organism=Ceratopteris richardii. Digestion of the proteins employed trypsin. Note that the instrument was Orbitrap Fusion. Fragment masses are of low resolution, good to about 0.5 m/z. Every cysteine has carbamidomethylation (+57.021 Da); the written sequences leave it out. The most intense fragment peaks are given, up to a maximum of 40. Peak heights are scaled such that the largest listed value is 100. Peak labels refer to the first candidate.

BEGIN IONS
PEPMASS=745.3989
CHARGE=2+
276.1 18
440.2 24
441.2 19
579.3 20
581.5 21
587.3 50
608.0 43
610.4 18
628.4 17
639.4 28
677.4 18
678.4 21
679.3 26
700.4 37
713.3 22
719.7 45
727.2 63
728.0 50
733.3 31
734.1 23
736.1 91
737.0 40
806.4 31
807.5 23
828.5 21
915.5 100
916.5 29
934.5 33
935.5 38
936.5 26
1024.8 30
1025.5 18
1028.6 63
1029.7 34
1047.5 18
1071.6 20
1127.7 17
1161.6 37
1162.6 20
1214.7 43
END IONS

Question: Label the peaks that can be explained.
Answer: 276.1 [b2], 440.2 [y3], 587.3 [y4], 608.0 [y10^2], 700.4 [y5], 736.1 [precursor-18^2], 828.5 [y6], 915.5 [y7], 916.5 [y7 13C], 1028.6 [y8], 1029.7 [y8 13C], 1127.7 [y9], 1161.6 [b10-17], 1162.6 [b10-17 13C], 1214.7 [y10]

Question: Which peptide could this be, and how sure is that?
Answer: FQSVISQLFQHR (99%)